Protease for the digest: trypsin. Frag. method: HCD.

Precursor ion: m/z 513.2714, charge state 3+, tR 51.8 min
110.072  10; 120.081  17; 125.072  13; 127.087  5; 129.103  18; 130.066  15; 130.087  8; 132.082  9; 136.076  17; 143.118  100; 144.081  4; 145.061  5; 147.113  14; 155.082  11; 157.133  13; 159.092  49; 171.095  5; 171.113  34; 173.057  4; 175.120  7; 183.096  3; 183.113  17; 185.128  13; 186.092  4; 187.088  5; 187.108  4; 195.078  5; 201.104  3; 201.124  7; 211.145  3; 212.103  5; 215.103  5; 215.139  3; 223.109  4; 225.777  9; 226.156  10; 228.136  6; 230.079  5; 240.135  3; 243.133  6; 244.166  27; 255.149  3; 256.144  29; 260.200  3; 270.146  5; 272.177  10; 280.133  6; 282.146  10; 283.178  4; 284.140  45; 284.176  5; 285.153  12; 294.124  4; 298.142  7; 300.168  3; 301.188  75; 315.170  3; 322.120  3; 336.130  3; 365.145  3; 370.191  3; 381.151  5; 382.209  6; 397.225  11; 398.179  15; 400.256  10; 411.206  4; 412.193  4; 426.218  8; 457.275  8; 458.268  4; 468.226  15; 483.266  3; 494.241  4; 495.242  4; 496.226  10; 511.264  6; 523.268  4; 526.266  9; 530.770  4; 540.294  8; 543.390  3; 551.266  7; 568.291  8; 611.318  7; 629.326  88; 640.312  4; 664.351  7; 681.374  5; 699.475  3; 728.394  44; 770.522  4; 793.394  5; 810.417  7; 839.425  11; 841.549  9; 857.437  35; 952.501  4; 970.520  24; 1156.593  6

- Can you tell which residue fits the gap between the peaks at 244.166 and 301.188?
  The residue matching the gap of 57.022 is glycine (G), residue mass 57.021.

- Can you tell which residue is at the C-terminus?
  Lysine, written K.

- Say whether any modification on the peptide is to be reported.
  No, none to report.

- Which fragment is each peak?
  147.113 -> y1, 244.166 -> y2, 301.188 -> y3, 400.256 -> y4, 457.275 -> y5, 629.326 -> y7, 315.170 -> y7^2+, 728.394 -> y8, 857.437 -> y9, 970.520 -> y10, 1156.593 -> y11, 171.113 -> b2, 285.153 -> b3, 382.209 -> b4, 568.291 -> b5, 681.374 -> b6, 810.417 -> b7, 129.103 -> y1-H2O, 130.087 -> y1-NH3, 226.156 -> y2-H2O, 283.178 -> y3-H2O, 611.318 -> y7-H2O, 839.425 -> y9-H2O, 952.501 -> y10-H2O, 551.266 -> b5-NH3, 664.351 -> b6-NH3, 793.394 -> b7-NH3, 143.118 -> a2, 540.294 -> a5, 127.087 -> GP-CO internal, 145.061 -> DG-CO internal, 155.082 -> GP internal, 173.057 -> DG internal, 187.108 -> VD-CO internal, 212.103 -> NP internal, 215.103 -> VD internal, 215.139 -> IE-CO internal, 228.136 -> LN internal, 230.079 -> DGG internal, 243.133 -> IE internal, 256.144 -> PW-CO internal, 284.140 -> PW internal, 397.225 -> PWI internal, 511.264 -> LNPW internal, 526.266 -> PWIE internal, 159.092 -> Imm-W

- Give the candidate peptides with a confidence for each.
  #1 GLNPWIEVDGGVGPK [almost certain]

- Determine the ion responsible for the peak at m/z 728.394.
  m/z 728.394 represents y8, namely the last 8 residues (VDGGVGPK), charge 1+.

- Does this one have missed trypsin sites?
  There are none.